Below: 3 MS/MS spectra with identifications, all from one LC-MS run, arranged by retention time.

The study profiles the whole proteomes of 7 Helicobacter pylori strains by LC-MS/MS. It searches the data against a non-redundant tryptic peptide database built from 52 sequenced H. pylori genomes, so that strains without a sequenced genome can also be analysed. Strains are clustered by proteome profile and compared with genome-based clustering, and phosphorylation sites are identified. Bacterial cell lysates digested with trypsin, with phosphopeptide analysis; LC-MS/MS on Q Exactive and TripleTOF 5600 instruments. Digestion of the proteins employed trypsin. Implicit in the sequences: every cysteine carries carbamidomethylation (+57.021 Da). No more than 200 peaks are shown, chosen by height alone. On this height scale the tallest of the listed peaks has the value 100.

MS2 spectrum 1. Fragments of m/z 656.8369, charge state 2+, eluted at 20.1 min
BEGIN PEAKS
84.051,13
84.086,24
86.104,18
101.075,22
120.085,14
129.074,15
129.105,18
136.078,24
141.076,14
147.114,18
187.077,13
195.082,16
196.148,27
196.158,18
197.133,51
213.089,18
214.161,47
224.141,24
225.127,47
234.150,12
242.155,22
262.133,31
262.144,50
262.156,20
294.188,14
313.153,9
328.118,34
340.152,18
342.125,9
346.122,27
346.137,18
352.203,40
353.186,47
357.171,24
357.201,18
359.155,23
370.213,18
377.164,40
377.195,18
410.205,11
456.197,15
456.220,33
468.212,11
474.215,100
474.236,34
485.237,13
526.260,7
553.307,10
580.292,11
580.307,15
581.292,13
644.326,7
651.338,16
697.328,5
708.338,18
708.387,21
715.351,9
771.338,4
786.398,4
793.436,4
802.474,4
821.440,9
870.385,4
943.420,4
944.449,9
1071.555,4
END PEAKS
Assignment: QIQLDAGIPN[+0.9840]DK
Assignment confidence: firm
Close rivals: none found
Calculated monoisotopic mass: 1311.6670 Da; Order not fixed by the main ion series: Q1-I2, L4-D5, G7-I8
Fragment assignments: 474.215 -> y4, 262.144 -> y2, 225.127 -> b2-NH3, 353.186 -> b3-NH3, 214.161 -> a2, 352.203 -> b3-H2O, 377.164 -> y3, 328.118 -> int(PN[+0.9840]D), 456.220 -> y4-H2O, 224.141 -> b2-H2O, 359.155 -> y3-H2O, 101.075 -> a1, 242.155 -> b2, 708.387 -> b7-H2O, 213.089 -> int(PN[+0.9840]), 129.105 -> y1-H2O, 147.114 -> y1, 370.213 -> b3, 651.338 -> b6-H2O, 580.307 -> b5-H2O, 187.077 -> int(DA), 581.292 -> b5-NH3, 821.440 -> b8-H2O, 715.351 -> y7, 644.326 -> y6, 697.328 -> y7-H2O, 1071.555 -> y10

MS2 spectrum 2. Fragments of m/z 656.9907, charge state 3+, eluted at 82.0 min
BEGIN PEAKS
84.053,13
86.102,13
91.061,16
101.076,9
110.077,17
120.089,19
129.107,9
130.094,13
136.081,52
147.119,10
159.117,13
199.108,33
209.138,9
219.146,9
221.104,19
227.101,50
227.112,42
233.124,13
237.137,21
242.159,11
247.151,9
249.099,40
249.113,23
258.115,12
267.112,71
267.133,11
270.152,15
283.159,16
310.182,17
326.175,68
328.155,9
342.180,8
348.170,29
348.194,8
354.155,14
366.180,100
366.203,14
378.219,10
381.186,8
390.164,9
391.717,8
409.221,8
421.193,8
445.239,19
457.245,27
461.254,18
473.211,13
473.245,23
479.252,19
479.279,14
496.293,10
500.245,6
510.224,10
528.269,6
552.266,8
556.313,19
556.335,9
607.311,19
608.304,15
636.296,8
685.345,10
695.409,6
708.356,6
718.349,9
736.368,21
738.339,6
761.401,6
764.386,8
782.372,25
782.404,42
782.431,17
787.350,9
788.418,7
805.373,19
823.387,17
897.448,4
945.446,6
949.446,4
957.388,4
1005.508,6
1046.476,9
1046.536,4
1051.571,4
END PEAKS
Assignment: EHVLQESVTYPEVFYK via the M+1 peak
Assignment confidence: firm
Close rivals: none found
Calculated monoisotopic mass: 1966.9676 Da; Order not fixed by the main ion series: E1-H2
Fragment assignments: 366.180 -> b3, 267.112 -> b2, 326.175 -> int(PEV), 227.101 -> int(PE), 782.404 -> y6, 249.099 -> b2-H2O, 199.108 -> int(PE-CO), 348.170 -> b3-H2O, 457.245 -> y3, 473.245 -> y7²⁺, 237.137 -> int(HV), 736.368 -> b6, 479.252 -> b4, 556.313 -> y4, 805.373 -> b7-H2O, 607.311 -> b5, 461.254 -> b4-H2O, 823.387 -> b7, 310.182 -> y2, 608.304 -> y10-NH3²⁺, 270.152 -> y4-NH3²⁺, 147.119 -> y1, 685.345 -> y5, 209.138 -> int(HV-CO), 718.349 -> b6-H2O, 390.164 -> int(YPE), 391.717 -> y6²⁺, 764.386 -> y6-H2O, 945.446 -> y7, 1005.508 -> b9-H2O, 1046.536 -> y8

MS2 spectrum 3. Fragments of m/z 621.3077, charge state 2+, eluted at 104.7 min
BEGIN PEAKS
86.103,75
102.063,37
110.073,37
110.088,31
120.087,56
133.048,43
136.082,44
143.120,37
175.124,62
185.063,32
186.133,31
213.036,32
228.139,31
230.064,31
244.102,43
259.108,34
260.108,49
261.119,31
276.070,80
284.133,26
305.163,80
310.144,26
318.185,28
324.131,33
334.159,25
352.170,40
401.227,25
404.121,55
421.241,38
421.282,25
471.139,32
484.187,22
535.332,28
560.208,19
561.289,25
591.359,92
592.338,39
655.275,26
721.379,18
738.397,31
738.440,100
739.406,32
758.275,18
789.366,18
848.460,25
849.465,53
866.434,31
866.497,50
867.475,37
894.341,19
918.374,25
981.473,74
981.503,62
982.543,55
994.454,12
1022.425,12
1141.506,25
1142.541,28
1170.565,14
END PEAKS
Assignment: VCDQFGLVFR via the M+1 peak
Assignment confidence: firm
Close rivals: none found
Calculated monoisotopic mass: 1239.6070 Da; Order not fixed by the main ion series: G6-L7, V8-F9
Fragment assignments: 738.440 -> y6, 591.359 -> y5, 305.163 -> y2-NH3, 175.124 -> y1, 981.503 -> y8, 404.121 -> int(CDQ), 849.465 -> y7-NH3, 866.497 -> y7, 260.108 -> b2, 421.241 -> y3, 318.185 -> int(FGL), 1141.506 -> y9, 721.379 -> y6-NH3